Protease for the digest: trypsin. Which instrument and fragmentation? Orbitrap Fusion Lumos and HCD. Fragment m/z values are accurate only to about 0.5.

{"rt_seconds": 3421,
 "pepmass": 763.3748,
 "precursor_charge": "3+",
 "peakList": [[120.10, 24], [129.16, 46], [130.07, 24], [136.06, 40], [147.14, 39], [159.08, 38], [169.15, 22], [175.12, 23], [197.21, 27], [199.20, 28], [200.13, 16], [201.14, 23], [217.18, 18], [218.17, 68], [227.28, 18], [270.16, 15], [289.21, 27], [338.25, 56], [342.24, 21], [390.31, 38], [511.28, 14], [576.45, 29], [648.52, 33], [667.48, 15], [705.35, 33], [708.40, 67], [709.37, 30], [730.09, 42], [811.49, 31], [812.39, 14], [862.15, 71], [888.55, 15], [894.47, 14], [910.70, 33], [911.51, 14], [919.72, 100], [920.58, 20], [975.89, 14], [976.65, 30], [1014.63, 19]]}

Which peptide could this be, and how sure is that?
(pyro)-QILLDTYYGRDYVEGETAAK 0.99

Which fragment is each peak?
129.16,y1-H2O
136.06,imm(Y)
147.14,y1
197.21,a2
201.14,y2-NH3
218.17,y2
289.21,y3
338.25,b3
390.31,y4
576.45,y6
648.52,y12++
667.48,b6
705.35,y7
730.09,y13++
811.49,y14++
862.15,y15++
919.72,y16++
975.89,y17++

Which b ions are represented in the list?
b3 and b6.